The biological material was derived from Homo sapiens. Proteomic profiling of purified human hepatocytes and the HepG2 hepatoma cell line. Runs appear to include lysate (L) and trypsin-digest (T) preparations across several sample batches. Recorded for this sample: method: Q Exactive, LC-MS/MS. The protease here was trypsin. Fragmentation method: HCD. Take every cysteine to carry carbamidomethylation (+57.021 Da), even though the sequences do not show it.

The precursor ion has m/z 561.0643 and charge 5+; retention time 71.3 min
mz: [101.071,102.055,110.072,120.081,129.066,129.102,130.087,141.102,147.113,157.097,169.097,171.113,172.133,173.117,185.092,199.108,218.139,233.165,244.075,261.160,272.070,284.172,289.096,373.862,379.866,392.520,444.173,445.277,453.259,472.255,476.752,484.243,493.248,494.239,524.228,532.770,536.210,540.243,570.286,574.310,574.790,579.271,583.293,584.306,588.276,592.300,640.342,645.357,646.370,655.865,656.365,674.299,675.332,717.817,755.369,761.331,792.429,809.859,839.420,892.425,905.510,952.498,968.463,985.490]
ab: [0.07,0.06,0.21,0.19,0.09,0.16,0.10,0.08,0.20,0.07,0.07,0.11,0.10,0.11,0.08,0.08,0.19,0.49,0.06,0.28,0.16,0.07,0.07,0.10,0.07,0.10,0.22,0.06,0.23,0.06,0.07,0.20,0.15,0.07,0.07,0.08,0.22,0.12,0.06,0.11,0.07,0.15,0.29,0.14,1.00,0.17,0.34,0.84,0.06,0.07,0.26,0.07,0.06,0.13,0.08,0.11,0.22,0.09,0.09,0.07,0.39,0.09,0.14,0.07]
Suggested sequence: QCIGRLQEPTPSSGDPGEHDPASTHK - 99%
Modified residues: only the fixed ones
Molecular formula: C115H181N37O43S
Theoretical neutral mass: 2800.2835 Da
Mass error: +0.6 ppm
Explained intensity: 56%
Cleavages seen: 13 of 25
From protein: E3 ubiquitin/ISG15 ligase TRIM25 (TRIM25, Q14258)
Location: 350-375
Residues the ladder does not order: Q1-C2, I3-E8, P9-T10, G14-D15, P16-E18, P21-A22, S23-T24
Peak labels: 147.113 (y1 +K); 284.172 (y2 +H); 472.255 (y4 +ST); 640.342 (y6 +PA); 755.369 (y7 +D); 892.425 (y8 +H); 588.276 (y11++ +PGE); 392.520 (y11+++); 674.299 (y13++ +GD); 717.817 (y14++ +S); 761.331 (y15++ +S); 809.859 (y16++ +P); 540.243 (y16+++); 289.096 (b2 +QC); 985.490 (b8); 493.248 (b8++); 592.300 (b10++ +PT); 129.102 (y1-H2O); 130.087 (y1-NH3); 579.271 (y11-H2O++); 272.070 (b2-NH3); 839.420 (b7-NH3); 968.463 (b8-NH3); 484.243 (b8-H2O++); 532.770 (b9-H2O++); 583.293 (b10-H2O++); 675.332 (b12-H2O++); 101.071 (a1); 141.102 (int. PA-CO); 157.097 (int. PS-CO); 169.097 (int. PA); 171.113 (int. IG); 185.092 (int. PS); 199.108 (int. PT); 444.173 (int. PSSGD); 494.239 (int. PASTH); 536.210 (int. PGEHD); 102.055 (Imm-E); 110.072 (Imm-H)